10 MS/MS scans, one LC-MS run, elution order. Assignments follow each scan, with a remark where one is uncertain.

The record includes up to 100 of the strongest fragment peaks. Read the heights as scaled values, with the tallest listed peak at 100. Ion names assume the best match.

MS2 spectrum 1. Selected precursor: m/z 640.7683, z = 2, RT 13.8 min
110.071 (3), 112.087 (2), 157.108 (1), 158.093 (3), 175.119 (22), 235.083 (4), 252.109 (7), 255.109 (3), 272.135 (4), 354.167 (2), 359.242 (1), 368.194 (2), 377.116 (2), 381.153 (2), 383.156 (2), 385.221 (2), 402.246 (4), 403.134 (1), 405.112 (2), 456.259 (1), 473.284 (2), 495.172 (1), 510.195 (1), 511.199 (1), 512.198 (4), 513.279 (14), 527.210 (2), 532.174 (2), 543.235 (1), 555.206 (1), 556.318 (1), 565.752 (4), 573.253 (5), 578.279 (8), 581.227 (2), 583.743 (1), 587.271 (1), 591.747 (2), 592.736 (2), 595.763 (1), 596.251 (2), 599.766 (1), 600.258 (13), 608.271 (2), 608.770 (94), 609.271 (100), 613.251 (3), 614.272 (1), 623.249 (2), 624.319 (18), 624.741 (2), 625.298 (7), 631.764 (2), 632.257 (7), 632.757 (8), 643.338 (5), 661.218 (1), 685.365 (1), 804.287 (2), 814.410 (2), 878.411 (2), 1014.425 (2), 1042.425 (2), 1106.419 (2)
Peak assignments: {"175.119": "y1", "359.242": "y3", "473.284": "y4", "878.411": "y7", "583.743": "y9++", "252.109": "b2", "403.134": "b3", "532.174": "b4", "661.218": "b5", "1106.419": "b9", "157.108": "y1-H2O", "158.093": "y1-NH3", "456.259": "y4-NH3", "556.318": "y5-CH4SO", "685.365": "y6-CH4SO", "814.410": "y7-CH4SO", "235.083": "b2-NH3", "1042.425": "b9-CH4SO", "608.770": "parent-CH4SO++", "631.764": "parent-H2O++", "632.257": "parent-NH3++", "110.071": "imm H", "112.087": "imm R-NH3", "609.271": "parent-CH4SO++ iso1", "632.757": "parent-NH3++ iso1"}
Peptide matches:
- NHEEEM[+15.9949]NALR plus a sodium ion in place of a proton (+21.982 Da), site not determined | fairly high, 90%

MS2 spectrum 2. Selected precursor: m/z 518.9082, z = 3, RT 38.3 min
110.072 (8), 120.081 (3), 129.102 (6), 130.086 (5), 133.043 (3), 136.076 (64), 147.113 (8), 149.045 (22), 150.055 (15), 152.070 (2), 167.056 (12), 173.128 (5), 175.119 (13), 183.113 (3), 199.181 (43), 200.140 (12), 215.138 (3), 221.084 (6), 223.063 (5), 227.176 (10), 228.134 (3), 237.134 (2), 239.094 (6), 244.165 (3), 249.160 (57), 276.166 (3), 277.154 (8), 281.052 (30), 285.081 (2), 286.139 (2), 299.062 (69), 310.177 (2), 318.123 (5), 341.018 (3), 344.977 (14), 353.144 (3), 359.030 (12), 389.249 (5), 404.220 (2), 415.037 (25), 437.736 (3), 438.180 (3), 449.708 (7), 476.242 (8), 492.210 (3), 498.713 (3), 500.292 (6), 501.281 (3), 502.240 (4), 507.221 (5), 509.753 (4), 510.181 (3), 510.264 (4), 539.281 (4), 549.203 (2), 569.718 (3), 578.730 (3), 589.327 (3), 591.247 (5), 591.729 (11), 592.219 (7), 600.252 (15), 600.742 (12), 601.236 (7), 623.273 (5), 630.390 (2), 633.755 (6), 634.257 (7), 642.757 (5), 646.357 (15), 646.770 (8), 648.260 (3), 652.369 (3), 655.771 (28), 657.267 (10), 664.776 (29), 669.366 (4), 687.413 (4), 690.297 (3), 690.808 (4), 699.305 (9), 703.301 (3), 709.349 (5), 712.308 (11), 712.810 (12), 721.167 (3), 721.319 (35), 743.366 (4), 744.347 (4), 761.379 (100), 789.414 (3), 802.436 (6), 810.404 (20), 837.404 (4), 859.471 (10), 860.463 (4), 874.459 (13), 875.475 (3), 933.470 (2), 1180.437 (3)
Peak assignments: {"147.113": "y1", "310.177": "y2", "539.281": "y4", "652.369": "y5", "860.463": "y7", "507.221": "y8++", "600.252": "y10++", "664.776": "y11++", "721.319": "y12++", "227.176": "b2", "623.273": "b11++", "129.102": "y1-H2O", "130.086": "y1-NH3", "498.713": "y8-NH3++", "591.247": "y10-H2O++", "655.771": "y11-H2O++", "712.308": "y12-H2O++", "712.810": "y12-NH3++", "199.181": "a2", "110.072": "imm H", "136.076": "imm Y"}
Peptide matches:
- LLEGEDAHLTQYK and a calcium ion in place of two protons (+37.947 Da), position not fixed by the fragments | fairly high, 90%
Protein: Keratin, type I cytoskeletal 17 (KRT17, Q04695)
Residues: 387-399
Protein's organism: Homo sapiens

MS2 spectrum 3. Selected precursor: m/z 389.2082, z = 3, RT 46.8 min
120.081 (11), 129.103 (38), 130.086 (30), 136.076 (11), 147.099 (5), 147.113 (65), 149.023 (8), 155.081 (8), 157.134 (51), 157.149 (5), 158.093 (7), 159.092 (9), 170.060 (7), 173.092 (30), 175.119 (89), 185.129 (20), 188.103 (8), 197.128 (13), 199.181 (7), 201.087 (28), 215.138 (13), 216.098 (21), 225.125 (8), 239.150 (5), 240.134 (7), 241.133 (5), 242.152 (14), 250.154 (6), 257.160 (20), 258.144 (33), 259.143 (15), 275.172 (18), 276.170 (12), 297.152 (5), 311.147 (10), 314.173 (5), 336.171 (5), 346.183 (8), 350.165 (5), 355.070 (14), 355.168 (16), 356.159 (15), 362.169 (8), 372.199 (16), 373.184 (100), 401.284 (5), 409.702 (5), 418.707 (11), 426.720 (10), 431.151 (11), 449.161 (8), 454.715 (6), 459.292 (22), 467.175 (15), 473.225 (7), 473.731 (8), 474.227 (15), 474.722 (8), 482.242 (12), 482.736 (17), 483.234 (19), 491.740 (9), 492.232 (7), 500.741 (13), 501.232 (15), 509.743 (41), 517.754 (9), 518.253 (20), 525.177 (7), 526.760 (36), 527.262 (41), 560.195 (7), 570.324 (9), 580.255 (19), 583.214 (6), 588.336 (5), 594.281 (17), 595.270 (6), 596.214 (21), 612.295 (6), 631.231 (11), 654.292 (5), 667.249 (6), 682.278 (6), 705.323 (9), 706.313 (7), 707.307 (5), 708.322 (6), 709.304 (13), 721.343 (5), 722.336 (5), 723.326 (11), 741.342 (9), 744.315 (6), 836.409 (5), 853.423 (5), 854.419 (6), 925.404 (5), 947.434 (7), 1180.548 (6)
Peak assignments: {"147.113": "y1", "275.172": "y2", "459.292": "y4", "588.336": "y5", "185.129": "b2", "314.173": "b3", "129.103": "y1-H2O", "130.086": "y1-NH3", "257.160": "y2-H2O", "258.144": "y2-NH3", "570.324": "y5-H2O", "721.343": "y6-H2O", "722.336": "y6-NH3", "482.242": "y8-H2O++", "482.736": "y8-NH3++", "518.253": "y9-NH3++", "157.134": "a2", "483.234": "y8-NH3++ iso1"}
Peptide matches:
- LAELEEALQK plus a sodium ion in place of a proton (+21.982 Da), site not determined | fairly high, 90%
Protein: Keratin, type II cytoskeletal 5 (KRT5, P13647)
Residues: 432-441
Protein's organism: Homo sapiens

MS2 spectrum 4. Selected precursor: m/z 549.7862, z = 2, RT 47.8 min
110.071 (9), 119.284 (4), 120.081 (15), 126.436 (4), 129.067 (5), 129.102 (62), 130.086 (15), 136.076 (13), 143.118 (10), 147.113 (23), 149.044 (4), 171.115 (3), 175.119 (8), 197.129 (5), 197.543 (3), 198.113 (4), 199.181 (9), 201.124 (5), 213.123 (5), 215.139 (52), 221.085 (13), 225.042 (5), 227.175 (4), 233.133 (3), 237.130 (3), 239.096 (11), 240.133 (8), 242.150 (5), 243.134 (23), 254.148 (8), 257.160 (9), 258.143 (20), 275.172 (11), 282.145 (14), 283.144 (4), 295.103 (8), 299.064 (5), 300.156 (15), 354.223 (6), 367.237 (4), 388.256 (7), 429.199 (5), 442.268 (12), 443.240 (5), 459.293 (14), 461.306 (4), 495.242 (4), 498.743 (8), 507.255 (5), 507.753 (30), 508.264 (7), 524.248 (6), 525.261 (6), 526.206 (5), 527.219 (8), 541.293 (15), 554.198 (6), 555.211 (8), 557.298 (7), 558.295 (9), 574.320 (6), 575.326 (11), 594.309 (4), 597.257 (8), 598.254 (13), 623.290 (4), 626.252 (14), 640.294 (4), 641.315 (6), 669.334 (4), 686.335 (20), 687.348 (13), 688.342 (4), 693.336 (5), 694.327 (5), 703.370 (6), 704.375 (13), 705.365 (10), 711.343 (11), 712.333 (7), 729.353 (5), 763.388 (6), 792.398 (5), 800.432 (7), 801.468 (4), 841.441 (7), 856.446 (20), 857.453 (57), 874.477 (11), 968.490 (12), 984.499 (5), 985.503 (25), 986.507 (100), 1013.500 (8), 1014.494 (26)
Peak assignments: -
Peptide matches: no reliable match

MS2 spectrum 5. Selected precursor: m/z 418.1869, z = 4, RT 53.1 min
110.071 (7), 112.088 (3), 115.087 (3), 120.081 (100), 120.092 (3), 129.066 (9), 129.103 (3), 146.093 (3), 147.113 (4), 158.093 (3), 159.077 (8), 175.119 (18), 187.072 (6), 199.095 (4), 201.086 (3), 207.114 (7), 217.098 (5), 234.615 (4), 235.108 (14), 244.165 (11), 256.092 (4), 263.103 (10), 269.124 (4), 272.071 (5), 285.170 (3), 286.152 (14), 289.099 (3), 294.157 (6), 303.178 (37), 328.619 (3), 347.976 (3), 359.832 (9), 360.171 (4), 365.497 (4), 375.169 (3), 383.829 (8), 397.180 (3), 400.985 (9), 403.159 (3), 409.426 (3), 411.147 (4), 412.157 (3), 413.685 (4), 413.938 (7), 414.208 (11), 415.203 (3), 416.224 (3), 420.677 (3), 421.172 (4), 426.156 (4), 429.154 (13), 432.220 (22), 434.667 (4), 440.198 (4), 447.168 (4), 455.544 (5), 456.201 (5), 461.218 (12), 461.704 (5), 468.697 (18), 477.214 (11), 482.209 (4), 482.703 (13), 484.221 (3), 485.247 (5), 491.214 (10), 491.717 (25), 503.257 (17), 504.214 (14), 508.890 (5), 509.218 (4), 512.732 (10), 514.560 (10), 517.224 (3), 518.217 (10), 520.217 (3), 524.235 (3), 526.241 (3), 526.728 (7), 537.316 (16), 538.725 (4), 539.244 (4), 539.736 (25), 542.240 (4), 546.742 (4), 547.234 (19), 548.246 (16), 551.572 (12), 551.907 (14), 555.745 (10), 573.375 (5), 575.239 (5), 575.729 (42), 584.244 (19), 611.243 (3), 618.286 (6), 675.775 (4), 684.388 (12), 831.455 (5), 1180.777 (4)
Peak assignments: {"175.119": "y1", "303.178": "y2", "432.220": "y3", "503.257": "y4", "328.619": "y5++", "420.677": "y7++", "456.201": "y8++", "491.717": "y9++", "555.745": "y10++", "289.099": "b2", "447.168": "b4", "158.093": "y1-NH3", "286.152": "y2-NH3", "414.208": "y3-H2O", "485.247": "y4-H2O", "546.742": "y10-H2O++", "547.234": "y10-NH3++", "272.071": "b2-NH3", "429.154": "b4-H2O", "542.240": "b5-H2O", "413.685": "parent-H2O++++", "112.088": "imm R-NH3", "413.938": "parent-H2O++++ iso1"}
Peptide matches:
- QC[+57.0215]ASLQAAIADAEQR and a calcium ion in place of two protons (+37.947 Da), position not fixed by the fragments | fairly high, 90%
Protein: Keratin, type II cytoskeletal 6C (KRT6C, P48668)
Residues: 401-415
Protein's organism: Homo sapiens

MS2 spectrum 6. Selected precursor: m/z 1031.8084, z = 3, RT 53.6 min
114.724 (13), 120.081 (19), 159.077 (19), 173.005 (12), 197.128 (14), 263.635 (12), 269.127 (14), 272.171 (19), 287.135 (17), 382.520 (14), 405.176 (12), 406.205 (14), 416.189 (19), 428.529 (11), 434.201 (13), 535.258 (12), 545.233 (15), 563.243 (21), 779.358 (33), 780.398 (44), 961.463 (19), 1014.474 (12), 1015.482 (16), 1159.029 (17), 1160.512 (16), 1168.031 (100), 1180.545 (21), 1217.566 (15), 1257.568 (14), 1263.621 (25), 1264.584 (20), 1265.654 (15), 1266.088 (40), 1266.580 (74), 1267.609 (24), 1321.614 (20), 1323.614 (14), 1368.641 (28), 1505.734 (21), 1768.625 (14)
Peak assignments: {"272.171": "y2", "780.398": "y7", "1368.641": "y12", "1505.734": "y13", "1168.031": "y21++", "1217.566": "y22++", "1266.088": "y23++", "159.077": "b2", "287.135": "b4", "434.201": "b5", "563.243": "b6", "1263.621": "y11-H2O", "1264.584": "y11-NH3", "1159.029": "y21-H2O++", "1257.568": "y23-NH3++", "1321.614": "y24-H2O++", "269.127": "b4-H2O", "416.189": "b5-H2O", "545.233": "b6-H2O", "406.205": "a5", "197.128": "PV internal", "405.176": "AGFE internal", "120.081": "imm F", "1266.580": "y23++ iso1"}
Peptide matches:
- SAAGFEPVPEC[+57.0215]SDGAIHSW[+15.9949]AVEGPQPEPR | very low, 35%
- something unlisted | medium, 65%

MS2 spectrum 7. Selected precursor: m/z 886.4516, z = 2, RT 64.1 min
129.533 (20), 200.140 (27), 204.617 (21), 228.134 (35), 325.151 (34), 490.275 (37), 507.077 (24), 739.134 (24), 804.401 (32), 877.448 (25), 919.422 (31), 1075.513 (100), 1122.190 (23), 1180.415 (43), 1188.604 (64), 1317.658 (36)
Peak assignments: {"490.275": "y4", "804.401": "y7", "919.422": "y8", "1075.513": "y10", "1188.604": "y11", "1317.658": "y12", "228.134": "b2", "325.151": "b3-NH3", "200.140": "a2", "877.448": "parent-H2O++"}
Peptide matches:
- QVNLEIGVN[+0.9840]NEAPFAR | fairly high, 85%
- something unlisted | very low, 15%
Error: -0.8 ppm
Protein: Desmocollin-3 (DSC3, Q14574)
Residues: 430-445
Protein's organism: Homo sapiens
Residues whose order the peaks leave open: Q1-V2, N3-L4, G7-V8, N10-A12, P13-R16

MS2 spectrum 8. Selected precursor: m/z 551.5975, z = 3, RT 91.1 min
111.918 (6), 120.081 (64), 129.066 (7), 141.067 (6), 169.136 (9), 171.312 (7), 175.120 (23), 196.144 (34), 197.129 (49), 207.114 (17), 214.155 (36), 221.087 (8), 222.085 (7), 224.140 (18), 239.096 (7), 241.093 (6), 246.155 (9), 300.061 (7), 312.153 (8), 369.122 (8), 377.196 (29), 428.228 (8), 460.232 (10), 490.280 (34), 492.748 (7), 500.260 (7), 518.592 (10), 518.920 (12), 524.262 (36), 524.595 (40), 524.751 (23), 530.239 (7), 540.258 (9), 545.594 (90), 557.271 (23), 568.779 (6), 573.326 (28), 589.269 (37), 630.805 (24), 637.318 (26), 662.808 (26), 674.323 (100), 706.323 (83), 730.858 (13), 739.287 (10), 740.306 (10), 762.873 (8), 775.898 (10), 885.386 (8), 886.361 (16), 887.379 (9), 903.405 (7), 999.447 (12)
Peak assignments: {"175.120": "y1", "246.155": "y2", "377.196": "y3", "490.280": "y4", "637.318": "y5", "524.751": "y8++", "589.269": "y9++", "662.808": "y10++", "706.323": "y11++", "762.873": "y12++", "492.748": "y8-CH4SO++", "557.271": "y9-CH4SO++", "630.805": "y10-CH4SO++", "674.323": "y11-CH4SO++", "224.140": "b2-H2O", "312.153": "b3-NH3", "739.287": "b6-NH3", "885.386": "b7-H2O", "886.361": "b7-NH3", "999.447": "b8-NH3", "214.155": "a2", "545.594": "parent-H2O+++", "120.081": "imm F"}
Peptide matches:
- QLSFEEFIM[+15.9949]LMAR with a sodium ion in place of a proton (+21.982 Da) (unlocalised) | fairly high, 90%
Protein: Protein S100-A9 (S100A9, P06702)
Residues: 73-85
Protein's organism: Homo sapiens

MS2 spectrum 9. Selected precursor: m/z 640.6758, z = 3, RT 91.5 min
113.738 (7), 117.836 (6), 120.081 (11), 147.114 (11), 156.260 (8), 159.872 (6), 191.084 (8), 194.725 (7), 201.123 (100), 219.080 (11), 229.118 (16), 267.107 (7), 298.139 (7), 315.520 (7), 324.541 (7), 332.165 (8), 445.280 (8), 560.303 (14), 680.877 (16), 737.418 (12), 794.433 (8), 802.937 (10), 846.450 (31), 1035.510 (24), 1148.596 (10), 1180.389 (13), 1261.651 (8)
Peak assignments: {"147.114": "y1", "445.280": "y4", "560.303": "y5", "1035.510": "y9", "1148.596": "y10", "680.877": "y12++", "737.418": "y13++", "802.937": "y14++", "846.450": "y15++", "229.118": "b2", "794.433": "y14-NH3++", "298.139": "b3-H2O", "201.123": "a2", "191.084": "SM-CO internal", "219.080": "SM internal", "332.165": "LSM internal"}
Peptide matches:
- DLSMIVLLPNEIDGLQK and a sodium ion in place of a proton (+21.982 Da), position not fixed by the fragments | fairly high, 90%

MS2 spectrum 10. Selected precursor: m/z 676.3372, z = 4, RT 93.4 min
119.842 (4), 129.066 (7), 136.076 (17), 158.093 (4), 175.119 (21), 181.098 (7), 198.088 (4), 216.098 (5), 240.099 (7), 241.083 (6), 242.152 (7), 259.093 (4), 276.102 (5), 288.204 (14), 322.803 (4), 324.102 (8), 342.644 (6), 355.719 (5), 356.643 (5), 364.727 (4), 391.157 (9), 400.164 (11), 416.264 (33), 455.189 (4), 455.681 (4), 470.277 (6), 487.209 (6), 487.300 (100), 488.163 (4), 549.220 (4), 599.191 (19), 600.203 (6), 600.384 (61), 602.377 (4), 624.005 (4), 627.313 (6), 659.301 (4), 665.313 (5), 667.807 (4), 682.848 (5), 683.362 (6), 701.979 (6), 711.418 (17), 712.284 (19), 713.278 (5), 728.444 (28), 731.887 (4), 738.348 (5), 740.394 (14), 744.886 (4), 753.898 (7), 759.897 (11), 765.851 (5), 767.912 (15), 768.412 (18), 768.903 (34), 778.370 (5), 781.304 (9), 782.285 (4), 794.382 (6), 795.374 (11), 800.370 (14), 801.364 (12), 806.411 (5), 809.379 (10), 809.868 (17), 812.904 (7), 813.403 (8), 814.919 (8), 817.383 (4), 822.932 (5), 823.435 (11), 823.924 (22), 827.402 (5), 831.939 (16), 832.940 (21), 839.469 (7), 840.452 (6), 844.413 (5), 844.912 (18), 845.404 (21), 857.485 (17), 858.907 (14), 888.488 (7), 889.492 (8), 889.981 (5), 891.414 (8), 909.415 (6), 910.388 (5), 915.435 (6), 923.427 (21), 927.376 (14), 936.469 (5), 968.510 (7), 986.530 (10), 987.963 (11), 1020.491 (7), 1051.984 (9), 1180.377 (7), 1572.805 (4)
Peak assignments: {"175.119": "y1", "288.204": "y2", "416.264": "y3", "487.300": "y4", "600.384": "y5", "728.444": "y6", "364.727": "y6++", "857.485": "y7", "767.912": "y14++", "831.939": "y15++", "888.488": "y16++", "324.102": "b2", "599.191": "b4", "712.284": "b5", "927.376": "b7", "158.093": "y1-NH3", "470.277": "y4-NH3", "711.418": "y6-NH3", "839.469": "y7-H2O", "840.452": "y7-NH3", "822.932": "y15-H2O++", "823.435": "y15-NH3++", "781.304": "b6-H2O", "782.285": "b6-NH3", "198.088": "SQ-H2O internal", "216.098": "SQ internal", "242.152": "QL internal", "276.102": "M[+15.9949]Q internal", "549.220": "C[+57.0215]M[+15.9949]QL internal", "136.076": "imm Y", "768.412": "y14++ iso1"}
Peptide matches:
- YC[+57.0215]M[+15.9949]QLSQIQGLIGSVEEQLAQLR with a sodium ion in place of a proton (+21.982 Da); the site is not settled | fairly high, 90%
Protein: Keratin, type I cytoskeletal 16 (KRT16, P08779)
Residues: 368-390
Protein's organism: Homo sapiens

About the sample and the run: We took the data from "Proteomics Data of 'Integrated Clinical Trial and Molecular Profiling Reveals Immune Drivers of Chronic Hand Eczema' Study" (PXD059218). Material from Homo sapiens was analysed. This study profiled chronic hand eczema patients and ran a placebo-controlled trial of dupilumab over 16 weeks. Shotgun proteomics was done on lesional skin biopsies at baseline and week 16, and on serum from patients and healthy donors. Conditions of this sample: material: skin. Proteins were subjected to digestion with trypsin. Which instrument and fragmentation? Orbitrap Exploris 480 and HCD.